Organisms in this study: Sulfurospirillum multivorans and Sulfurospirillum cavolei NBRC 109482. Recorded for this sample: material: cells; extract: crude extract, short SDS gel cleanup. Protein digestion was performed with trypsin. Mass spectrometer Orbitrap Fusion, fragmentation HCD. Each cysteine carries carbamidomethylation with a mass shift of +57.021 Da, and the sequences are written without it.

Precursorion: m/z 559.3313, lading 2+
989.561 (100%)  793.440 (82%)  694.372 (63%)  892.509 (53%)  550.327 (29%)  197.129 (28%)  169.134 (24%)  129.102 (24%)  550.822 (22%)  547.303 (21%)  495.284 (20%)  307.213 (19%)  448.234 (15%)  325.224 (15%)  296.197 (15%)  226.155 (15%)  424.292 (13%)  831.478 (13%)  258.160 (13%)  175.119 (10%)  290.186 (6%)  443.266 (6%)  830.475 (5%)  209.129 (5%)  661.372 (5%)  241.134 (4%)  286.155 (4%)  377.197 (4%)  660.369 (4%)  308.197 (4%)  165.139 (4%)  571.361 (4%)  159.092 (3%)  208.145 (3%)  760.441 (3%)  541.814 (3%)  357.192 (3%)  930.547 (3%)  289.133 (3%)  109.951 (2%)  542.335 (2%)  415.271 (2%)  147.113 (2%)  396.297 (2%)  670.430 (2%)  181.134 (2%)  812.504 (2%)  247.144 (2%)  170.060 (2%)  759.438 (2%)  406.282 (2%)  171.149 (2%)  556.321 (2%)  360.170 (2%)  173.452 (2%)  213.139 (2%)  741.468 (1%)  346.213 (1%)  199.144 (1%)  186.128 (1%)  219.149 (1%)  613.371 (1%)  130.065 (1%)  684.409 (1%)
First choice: KPVVFVAAMR (prob. 99%)
Modifications: none | Calculated monoisotopic mass: 1116.6478 Da | Mass error: +0.2 ppm | Neutral mass: 1116.648 Da | Stretches of unproven order: none
Marked peaks:
internal PV-CO: 169.13
internal VV-CO: 171.15
y1: 175.12
internal PV: 197.13
internal VV: 199.14
b2-H2O: 208.15
b2-NH3: 209.13
internal VF-CO: 219.15
b2: 226.16
internal VF: 247.14
y2-NH3: 289.13
internal PVV: 296.20
b3-H2O: 307.21
b3-NH3: 308.20
b3: 325.22
internal VVF: 346.21
y3-NH3: 360.17
y3: 377.20
a4: 396.30
b4-H2O: 406.28
b4: 424.29
internal PVVF: 443.27
y4: 448.23
y9²⁺: 495.28
internal PVVFV: 542.34
y5: 547.30
parent-H2O²⁺: 550.33
parent-NH3²⁺: 550.82
b5: 571.36
internal PVVFVA: 613.37
b6: 670.43
y6: 694.37
b7: 741.47
y7: 793.44
b8: 812.50
y8: 892.51
y9: 989.56
Looks chimeric with: WVAVGTGNALK, 2+, precursor 558.31. Ions: y1 147.11, b2 286.16, b3 357.19, y7 660.37, y8 759.44, y9 830.48